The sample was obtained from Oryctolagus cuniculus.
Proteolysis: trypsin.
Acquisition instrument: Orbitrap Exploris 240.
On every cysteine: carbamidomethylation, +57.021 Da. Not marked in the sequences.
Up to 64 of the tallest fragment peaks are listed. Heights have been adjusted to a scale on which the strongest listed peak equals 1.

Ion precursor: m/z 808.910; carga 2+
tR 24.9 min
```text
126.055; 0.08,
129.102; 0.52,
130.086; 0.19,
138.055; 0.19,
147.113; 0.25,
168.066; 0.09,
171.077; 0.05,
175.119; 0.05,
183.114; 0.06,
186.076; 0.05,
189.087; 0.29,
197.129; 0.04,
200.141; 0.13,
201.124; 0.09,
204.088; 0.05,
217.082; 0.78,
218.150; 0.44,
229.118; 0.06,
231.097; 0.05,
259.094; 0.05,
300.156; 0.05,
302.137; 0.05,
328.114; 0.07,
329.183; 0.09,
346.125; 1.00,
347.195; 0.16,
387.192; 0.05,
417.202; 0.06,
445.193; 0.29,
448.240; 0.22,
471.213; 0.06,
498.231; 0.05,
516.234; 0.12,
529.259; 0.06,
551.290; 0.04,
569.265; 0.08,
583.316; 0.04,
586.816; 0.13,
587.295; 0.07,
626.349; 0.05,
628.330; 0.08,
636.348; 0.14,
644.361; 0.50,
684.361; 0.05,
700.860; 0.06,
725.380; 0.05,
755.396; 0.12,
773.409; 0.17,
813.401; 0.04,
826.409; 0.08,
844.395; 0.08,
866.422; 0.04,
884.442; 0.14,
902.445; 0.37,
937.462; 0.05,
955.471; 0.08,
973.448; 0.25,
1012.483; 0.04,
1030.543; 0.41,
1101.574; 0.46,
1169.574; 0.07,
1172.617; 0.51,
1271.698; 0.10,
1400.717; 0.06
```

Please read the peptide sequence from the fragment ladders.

Precursor m/z 808.910, charge 2+, neutral mass 1615.805 Da.

y ladder, read from the C-terminal end, beginning with water plus a proton (19.018):
y1 147.113: +128.095 = K
y2 218.150: +71.037 = A
y3 347.195: +129.045 = E
y4 448.240: +101.045 = T
y6 644.361: +196.121 = a gap that may be P + V (this step gives no order)
y7 773.409: +129.048 = E
y8 902.445: +129.036 = E
y9 1030.543: +128.098 = K
y10 1101.574: +71.031 = A
y11 1172.617: +71.043 = A
y12 1271.698: +99.081 = V
MH+ exceeds the last y ion by 345.11, corresponding to unidentified residues

The b-ion series, read from the N-terminus, with a start of 1.007 (one proton):
b2 217.082: +216.075 = a gap that may be D + T, or E + S (this step gives no order)
b3 346.125: +129.043 = E
b4 445.193: +99.068 = V
b5 516.234: +71.041 = A
b? 844.395: +328.161 = unidentified residues
b? 973.448: +129.053 = E
b? 1169.574: +196.126 = a gap that may be P + V (this step gives no order)

These steps get as far as <216.075>EVAAKEE<196.126>TEAK, leaving the gaps open.

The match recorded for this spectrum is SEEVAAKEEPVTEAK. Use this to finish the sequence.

216.075: SE, 216.075 by calculation
196.126: PV, 196.121 by calculation
The peptide's calculated mass is 1615.794 Da.

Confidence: highly likely, 90%
Marked peaks: {"129.102": "y1-H2O+", "130.086": "y1-NH3+", "147.113": "y1+", "189.087": "a2+", "197.129": "PV internal", "200.141": "y2-H2O+", "201.124": "y2-NH3+", "217.082": "b2+", "218.150": "y2+", "229.118": "EV internal", "231.097": "TE internal", "259.094": "EE internal", "300.156": "EVA internal", "302.137": "TEA internal", "328.114": "b3-H2O+", "329.183": "y3-H2O+", "346.125": "b3+", "347.195": "y3+", "417.202": "a4+", "445.193": "b4+", "448.240": "y4+", "516.234": "b5+", "551.290": "y10++", "569.265": "b6-H2O+", "586.816": "y11++", "626.349": "y6-H2O+", "636.348": "y12++", "644.361": "y6+", "700.860": "y13++", "755.396": "y7-H2O+", "773.409": "y7+", "826.409": "b8-H2O+", "844.395": "b8+", "884.442": "y8-H2O+", "902.445": "y8+", "973.448": "b9+", "1030.543": "y9+", "1101.574": "y10+", "1169.574": "b11+", "1172.617": "y11+", "1271.698": "y12+", "1400.717": "y13+"}